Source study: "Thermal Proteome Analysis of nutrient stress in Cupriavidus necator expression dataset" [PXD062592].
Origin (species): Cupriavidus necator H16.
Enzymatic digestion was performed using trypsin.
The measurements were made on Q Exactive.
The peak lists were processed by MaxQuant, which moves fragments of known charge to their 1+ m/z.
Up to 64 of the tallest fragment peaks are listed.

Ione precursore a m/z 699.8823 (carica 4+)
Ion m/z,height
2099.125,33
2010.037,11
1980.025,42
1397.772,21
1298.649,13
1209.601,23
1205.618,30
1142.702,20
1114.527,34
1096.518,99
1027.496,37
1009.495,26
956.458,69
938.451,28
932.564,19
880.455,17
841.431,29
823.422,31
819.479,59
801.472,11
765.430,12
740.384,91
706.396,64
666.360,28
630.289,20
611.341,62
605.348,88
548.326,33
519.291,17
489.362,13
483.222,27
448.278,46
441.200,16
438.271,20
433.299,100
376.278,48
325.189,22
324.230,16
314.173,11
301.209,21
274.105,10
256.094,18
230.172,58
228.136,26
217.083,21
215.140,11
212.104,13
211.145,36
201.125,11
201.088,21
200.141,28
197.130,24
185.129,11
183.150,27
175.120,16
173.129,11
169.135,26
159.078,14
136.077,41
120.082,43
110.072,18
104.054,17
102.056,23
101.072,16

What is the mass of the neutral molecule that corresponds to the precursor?
2795.500 Da, found by subtracting 1.00728 from the m/z and multiplying the difference by 4.

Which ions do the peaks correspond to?
y1 (376.278), y2 (433.299), y3 (548.326), y4 (605.348), y5 (706.396), y6 (819.479), y7 (932.564), y9 (1142.702), b1 (301.209), b2 (448.278), b3 (611.341), b4 (740.384), b5 (841.431), b6 (956.458), b7 (1027.496), b8 (1114.527), b10 (1298.649), y6-18 (801.472), b5-18 (823.422), b6-18 (938.451), b7-18 (1009.495), b8-18 (1096.518), b9-18 (1209.601), int(AS) (159.078), int(SL-28) (173.129), int(PL-28) (183.150), int(LA) (185.129), int(LT-18) (197.130), int(IN-28) (200.141), int(AE) (201.088), int(SL) (201.125), int(PL) (211.145), int(NP) (212.104), int(LT) (215.140), int(TD) (217.083), int(IN) (228.136), int(DAS-18) (256.094), int(DAS) (274.105), int(LAE) (314.173), int(PLI) (324.230), int(INP) (325.189), int(INPL) (438.271), imm. E (102.056), imm. F (120.082), imm. Y (136.077), intact tag (230.172)

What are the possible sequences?
[TMT6plex]-AFYETDASLAEINPLILTGDGK[TMT6plex] - almost certain

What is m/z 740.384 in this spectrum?
m/z 740.384: b4, the first 4 residues (AFYE), charge 1+.

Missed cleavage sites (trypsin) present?
No site was missed.

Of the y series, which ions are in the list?
y1, y2, y3, y4, y5, y6, y7 and y9.

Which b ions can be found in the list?
b1, b2, b3, b4, b5, b6, b7, b8 and b10.